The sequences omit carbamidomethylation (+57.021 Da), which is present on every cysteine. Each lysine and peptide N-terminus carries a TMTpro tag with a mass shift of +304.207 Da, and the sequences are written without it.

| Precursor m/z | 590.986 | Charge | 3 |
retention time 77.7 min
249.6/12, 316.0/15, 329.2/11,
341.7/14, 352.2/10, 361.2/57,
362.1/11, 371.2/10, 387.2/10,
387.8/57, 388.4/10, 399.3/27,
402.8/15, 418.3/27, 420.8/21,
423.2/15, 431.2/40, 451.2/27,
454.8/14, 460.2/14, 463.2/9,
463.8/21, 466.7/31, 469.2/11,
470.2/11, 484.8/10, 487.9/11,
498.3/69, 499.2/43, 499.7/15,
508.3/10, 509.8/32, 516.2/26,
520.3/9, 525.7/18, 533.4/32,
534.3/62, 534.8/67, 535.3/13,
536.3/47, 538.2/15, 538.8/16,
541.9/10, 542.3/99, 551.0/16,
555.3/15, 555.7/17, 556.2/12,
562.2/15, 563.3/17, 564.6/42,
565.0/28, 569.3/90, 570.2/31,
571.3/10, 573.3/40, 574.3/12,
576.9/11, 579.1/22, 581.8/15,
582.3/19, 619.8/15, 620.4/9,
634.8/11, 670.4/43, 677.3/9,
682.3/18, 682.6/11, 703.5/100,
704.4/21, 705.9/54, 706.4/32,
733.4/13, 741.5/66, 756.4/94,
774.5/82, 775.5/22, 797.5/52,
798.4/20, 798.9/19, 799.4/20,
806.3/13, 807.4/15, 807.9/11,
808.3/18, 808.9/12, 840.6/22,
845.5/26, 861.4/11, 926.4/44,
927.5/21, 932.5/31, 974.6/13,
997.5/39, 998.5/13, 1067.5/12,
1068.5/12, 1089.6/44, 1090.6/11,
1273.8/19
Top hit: LN[Deamidated]GIAAEDIAHWR [very strong]
Modifications: deamidation on N2
Chemical formula: C73[13C]7H124N20[15N]2O23
Calculated monoisotopic mass: 1769.9385 Da
Intensity explained: 47%
Cleavages seen: 11 of 12
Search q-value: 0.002
Source protein: PAS domain-containing protein (KY5_6797, A0A291QK52)
Residues: 697-709
Taxon: Streptomyces formicae
Observed mass: 1769.936 Da
Order taken from the database: G3-I4
Fragment assignments:
703.5: b4
569.3: y4
774.5: b5
498.3: y3
534.8: y9^2+
361.2: y2
705.9: b11^2+
797.5: y6
536.3: b8-H2O^2+
1089.6: b8
926.4: y7
573.3: b3-NH3
997.5: y8
533.4: b2
570.2: y4 isotope
418.3: b1
399.3: y6^2+
845.5: b6
775.5: b5 isotope
463.8: y7^2+
927.5: y7 isotope
704.4: b4 isotope
798.4: y6 isotope
1273.8: b10
798.9: b12^2+
682.3: y5
499.7: y8^2+
619.8: y11^2+
423.2: b6^2+
341.7: y5^2+
998.5: y8 isotope
974.6: b7
574.3: b3-NH3 isotope
249.6: y3^2+
1090.6: b8 isotope
487.9: b7^2+
362.1: y2 isotope
677.3: y12^2+

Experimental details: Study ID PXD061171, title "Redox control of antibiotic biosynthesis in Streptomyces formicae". Species sampled: Streptomyces formicae. The sample: material: whole-cell biomass; medium: SFM agar; time: 5 days growth. Proteins were proteolysed with trypsin. MS2 spectra: CID, acquired on Orbitrap Eclipse. The fragment scans are low resolution (about ±0.5 m/z).